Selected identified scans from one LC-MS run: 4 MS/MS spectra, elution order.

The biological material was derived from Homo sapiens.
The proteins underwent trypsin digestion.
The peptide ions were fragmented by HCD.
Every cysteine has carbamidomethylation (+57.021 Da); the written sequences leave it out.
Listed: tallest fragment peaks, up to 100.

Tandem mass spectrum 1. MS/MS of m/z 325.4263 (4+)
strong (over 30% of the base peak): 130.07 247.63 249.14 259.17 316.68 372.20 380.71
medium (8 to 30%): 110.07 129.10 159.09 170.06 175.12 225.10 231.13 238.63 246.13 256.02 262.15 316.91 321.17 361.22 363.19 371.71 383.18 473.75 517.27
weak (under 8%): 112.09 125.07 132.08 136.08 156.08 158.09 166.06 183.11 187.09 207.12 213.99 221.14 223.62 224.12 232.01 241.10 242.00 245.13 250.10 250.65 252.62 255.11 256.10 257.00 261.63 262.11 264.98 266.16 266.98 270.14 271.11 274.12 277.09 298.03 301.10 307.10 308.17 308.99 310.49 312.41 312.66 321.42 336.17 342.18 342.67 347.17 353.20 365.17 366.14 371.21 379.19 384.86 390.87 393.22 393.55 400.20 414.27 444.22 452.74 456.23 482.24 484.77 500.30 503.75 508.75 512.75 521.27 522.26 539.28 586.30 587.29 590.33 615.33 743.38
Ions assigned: y1 = 175.12, y2 = 262.15, y3 = 361.22, y4++ = 259.17, y5++ = 316.68, y6++ = 380.71, y7++ = 473.75, y8++ = 517.27, y9+++ = 390.87, b2 = 266.16, b3 = 353.20, b4 = 539.28, b4++ = 270.14, y1-NH3 = 158.09, y2-NH3 = 245.13, y4-NH3 = 500.30, y4-NH3++ = 250.65, y5-NH3 = 615.33, y5-NH3++ = 308.17, y6-NH3 = 743.38, y6-H2O++ = 371.71, y6-NH3++ = 372.20, y8-NH3++ = 508.75, b2-NH3 = 249.14, b2-NH3++ = 125.07, b3-NH3 = 336.17, b4-H2O = 521.27, b4-NH3++ = 261.63, precursor-NH3++++ = 321.17, HS internal = 225.10, SW-CO internal = 246.13, SW internal = 274.12, DRV internal = 371.21, QDR internal = 400.20, immonium H = 110.07, immonium R-NH3 = 112.09, immonium W = 159.09, precursor-NH3++++ M+1 = 321.42
Proposed sequence: KHSWQDRVSR
P(correct): 99%
Precursor mass error: +9.3 ppm | Taxon: Homo sapiens

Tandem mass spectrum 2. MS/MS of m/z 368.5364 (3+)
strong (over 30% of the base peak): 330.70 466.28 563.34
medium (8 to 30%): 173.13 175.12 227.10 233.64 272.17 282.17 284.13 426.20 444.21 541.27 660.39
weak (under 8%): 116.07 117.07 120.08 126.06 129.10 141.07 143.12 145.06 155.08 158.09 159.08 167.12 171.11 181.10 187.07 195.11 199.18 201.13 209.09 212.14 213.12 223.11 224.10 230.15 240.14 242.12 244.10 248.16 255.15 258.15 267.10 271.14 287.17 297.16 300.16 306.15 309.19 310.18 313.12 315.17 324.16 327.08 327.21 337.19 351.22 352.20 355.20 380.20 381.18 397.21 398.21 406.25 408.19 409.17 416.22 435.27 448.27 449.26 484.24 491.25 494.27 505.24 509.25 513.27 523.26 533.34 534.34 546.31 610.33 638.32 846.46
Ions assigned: y1 = 175.12, y2 = 272.17, y4 = 466.28, y4++ = 233.64, y5 = 563.34, y5++ = 282.17, y6 = 660.39, y6++ = 330.70, y8 = 846.46, b2 = 145.06, b3 = 258.15, b4 = 315.17, b5 = 444.21, b6 = 541.27, b7 = 638.32, y1-NH3 = 158.09, y2-NH3 = 255.15, y3-H2O = 351.22, y3-NH3 = 352.20, y4-H2O = 448.27, y4-NH3 = 449.26, y5-NH3 = 546.31, b3-H2O = 240.14, b4-H2O = 297.16, b5-H2O = 426.20, b6-H2O = 523.26, a2 = 117.07, a3 = 230.15, a4 = 287.17, a5 = 416.22, a6 = 513.27, a7 = 610.33, LG-CO internal = 143.12, GE-CO internal = 159.08, PP-CO internal = 167.12, LG internal = 171.11, SL-CO internal = 173.13, GE internal = 187.07, PP internal = 195.11, SL internal = 201.13, EP-H2O internal = 209.09, EP internal = 227.10, GEP internal = 284.13, LGE internal = 300.16, EPP-H2O internal = 306.15, EPP internal = 324.16, GEPP internal = 381.18, LGEP internal = 397.21
Proposed sequence: GSLGEPPPPPR
P(correct): 99%
Precursor mass error: +9.3 ppm | Taxon: Homo sapiens

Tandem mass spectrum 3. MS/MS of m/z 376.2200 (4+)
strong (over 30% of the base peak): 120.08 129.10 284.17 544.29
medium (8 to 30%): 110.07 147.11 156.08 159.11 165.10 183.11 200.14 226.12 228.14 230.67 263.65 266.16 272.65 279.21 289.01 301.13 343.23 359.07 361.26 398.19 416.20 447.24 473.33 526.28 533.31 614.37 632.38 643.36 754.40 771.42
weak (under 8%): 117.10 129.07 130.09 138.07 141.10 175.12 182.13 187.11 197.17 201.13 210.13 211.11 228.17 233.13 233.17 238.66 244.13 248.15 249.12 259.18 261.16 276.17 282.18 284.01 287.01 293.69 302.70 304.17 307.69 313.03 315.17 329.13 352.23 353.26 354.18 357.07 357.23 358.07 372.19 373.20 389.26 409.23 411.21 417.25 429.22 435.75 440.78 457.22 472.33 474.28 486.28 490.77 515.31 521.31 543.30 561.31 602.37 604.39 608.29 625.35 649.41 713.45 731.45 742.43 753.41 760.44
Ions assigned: y1 = 147.11, y2 = 284.17, y3 = 447.24, y4 = 544.29, y4++ = 272.65, y5 = 643.36, y6 = 771.42, y7++ = 435.75, b2 = 228.17, b6 = 632.38, b7 = 731.45, y1-H2O = 129.10, y1-NH3 = 130.09, y2-H2O = 266.16, y3-H2O = 429.22, y4-H2O = 526.28, y6-NH3 = 754.40, b3-H2O = 357.23, b6-H2O = 614.37, b6-H2O++ = 307.69, b7-H2O = 713.45, a6 = 604.39, GSV-H2O internal = 226.12, GSV internal = 244.13, SVQ internal = 315.17, GSVQ internal = 372.19, KFL internal = 389.26, PYH internal = 398.19, immonium H = 110.07, immonium F = 120.08
Proposed sequence: VKFLGSVQVPYHK
P(correct): 99%
Precursor mass error: +3.7 ppm | Taxon: Homo sapiens

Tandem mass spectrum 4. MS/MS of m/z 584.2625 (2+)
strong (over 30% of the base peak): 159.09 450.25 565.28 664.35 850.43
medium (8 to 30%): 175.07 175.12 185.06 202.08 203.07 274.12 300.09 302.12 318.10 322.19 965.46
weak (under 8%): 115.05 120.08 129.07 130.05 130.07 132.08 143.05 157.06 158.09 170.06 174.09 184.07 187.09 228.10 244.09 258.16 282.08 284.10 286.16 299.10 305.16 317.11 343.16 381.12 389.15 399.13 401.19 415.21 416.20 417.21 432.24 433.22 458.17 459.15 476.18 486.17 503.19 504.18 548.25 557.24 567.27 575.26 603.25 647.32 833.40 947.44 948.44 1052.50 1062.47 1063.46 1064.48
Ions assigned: y1 = 175.12, y2 = 322.19, y3 = 450.25, y4 = 565.28, y5 = 664.35, y6 = 850.43, y7 = 965.46, y8 = 1052.50, b2 = 203.07, b3 = 318.10, b4 = 504.18, b5 = 603.25, y1-NH3 = 158.09, y2-NH3 = 305.16, y3-H2O = 432.24, y3-NH3 = 433.22, y4-NH3 = 548.25, y5-NH3 = 647.32, y6-NH3 = 833.40, y6-NH3++ = 417.21, y7-H2O = 947.44, b2-H2O = 185.06, b3-H2O = 300.09, b4-H2O = 486.17, a2 = 175.07, a4 = 476.18, precursor-H2O++ = 575.26, DQ internal = 244.09, WV-CO internal = 258.16, DW-CO internal = 274.12, WV internal = 286.16, DW internal = 302.12, VDQ internal = 343.16, SDW internal = 389.15, DWV internal = 401.19, immonium F = 120.08, immonium W = 159.09, y7-H2O M+1 = 948.44
Proposed sequence: N[Deamidated]SDWVDQFR
P(correct): 95%
Precursor mass error: +9.6 ppm | Taxon: Homo sapiens